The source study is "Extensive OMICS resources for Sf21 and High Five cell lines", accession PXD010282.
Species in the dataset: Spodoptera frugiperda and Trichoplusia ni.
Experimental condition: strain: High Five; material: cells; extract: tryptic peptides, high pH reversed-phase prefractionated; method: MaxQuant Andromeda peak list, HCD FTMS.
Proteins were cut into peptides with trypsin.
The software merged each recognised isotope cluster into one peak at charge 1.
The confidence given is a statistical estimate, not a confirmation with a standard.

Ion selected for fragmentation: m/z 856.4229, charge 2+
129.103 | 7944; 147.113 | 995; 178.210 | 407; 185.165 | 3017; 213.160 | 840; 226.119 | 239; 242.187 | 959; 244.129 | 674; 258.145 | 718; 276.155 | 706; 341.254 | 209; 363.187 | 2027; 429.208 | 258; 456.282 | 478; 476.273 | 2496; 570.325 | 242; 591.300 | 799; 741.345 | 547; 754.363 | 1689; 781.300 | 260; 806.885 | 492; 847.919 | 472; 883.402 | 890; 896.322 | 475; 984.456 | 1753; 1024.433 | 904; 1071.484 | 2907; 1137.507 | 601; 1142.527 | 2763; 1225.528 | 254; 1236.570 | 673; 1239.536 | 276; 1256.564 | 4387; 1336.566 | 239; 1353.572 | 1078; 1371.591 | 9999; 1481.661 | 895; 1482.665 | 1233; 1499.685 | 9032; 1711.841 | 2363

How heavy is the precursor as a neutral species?
Subtract 1.00728 from the m/z and multiply the result by 2: 1710.831 Da.

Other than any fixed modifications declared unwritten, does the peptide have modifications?
Yes, it is modified: deamidation on N4.

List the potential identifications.
VIKN(+0.98)NASTEYDLSEK
Estimated confidence: high
Alternatives: none close

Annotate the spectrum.
129.10 -> y1-18, 147.11 -> y1, 185.17 -> a2, 213.16 -> b2, 242.19 -> internal-IK, 244.13 -> internal-KN(+0.98), 258.15 -> y2-18, 276.16 -> y2, 341.25 -> b3, 363.19 -> y3, 429.21 -> internal-KN(+0.98)NA, 456.28 -> b4, 476.27 -> y4, 570.33 -> b5, 591.30 -> y5, 741.35 -> y13-18^2+, 754.36 -> y6, 806.89 -> y14^2+, 847.92 -> precursor-17^2+, 883.40 -> y7, 984.46 -> y8, 1071.48 -> y9, 1142.53 -> y10, 1236.57 -> b11, 1239.54 -> y11-17, 1256.56 -> y11, 1353.57 -> y12-18, 1371.59 -> y12, 1481.66 -> y13-18, 1482.67 -> y13-17, 1499.69 -> y13, 1711.84 -> precursor

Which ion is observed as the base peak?
You are looking at y12 at m/z 1371.591, which corresponds to the last 12 residues (NNASTEYDLSEK), charge 1+.